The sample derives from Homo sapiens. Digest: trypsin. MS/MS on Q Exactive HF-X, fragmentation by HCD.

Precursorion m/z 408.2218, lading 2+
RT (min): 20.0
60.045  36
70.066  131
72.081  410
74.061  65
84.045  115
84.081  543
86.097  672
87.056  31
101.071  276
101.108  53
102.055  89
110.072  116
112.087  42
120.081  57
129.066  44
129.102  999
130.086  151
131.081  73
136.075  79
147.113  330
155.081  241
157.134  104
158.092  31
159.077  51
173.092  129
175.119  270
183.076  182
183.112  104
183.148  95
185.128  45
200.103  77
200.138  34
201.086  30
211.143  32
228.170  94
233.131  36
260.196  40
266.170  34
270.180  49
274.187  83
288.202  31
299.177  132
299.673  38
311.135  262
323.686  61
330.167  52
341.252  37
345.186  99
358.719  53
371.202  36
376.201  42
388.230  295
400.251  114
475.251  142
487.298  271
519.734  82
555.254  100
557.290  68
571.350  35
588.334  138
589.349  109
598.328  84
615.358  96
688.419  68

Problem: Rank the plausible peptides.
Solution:
  EAQVNVR (confident, 99%)

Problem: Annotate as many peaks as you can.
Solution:
175.119: y1
274.187: y2
388.230: y3
487.298: y4
615.358: y5
201.086: b2
158.092: y1-NH3
371.202: y3-NH3
598.328: y5-NH3
183.076: b2-H2O
311.135: b3-H2O
102.055: a1
173.092: a2
72.081: Imm-V
84.045: Imm-E-H2O
87.056: Imm-N
101.071: Imm-Q
112.087: Imm-R-NH3

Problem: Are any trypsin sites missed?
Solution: There are none.

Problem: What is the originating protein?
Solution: Thyroid hormone receptor-associated protein 3 (THRAP3, Q9Y2W1), residues 566 to 572.

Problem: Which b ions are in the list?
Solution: b2.

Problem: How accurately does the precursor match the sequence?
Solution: Calculated m/z 408.2221 implies an error of -0.8 ppm.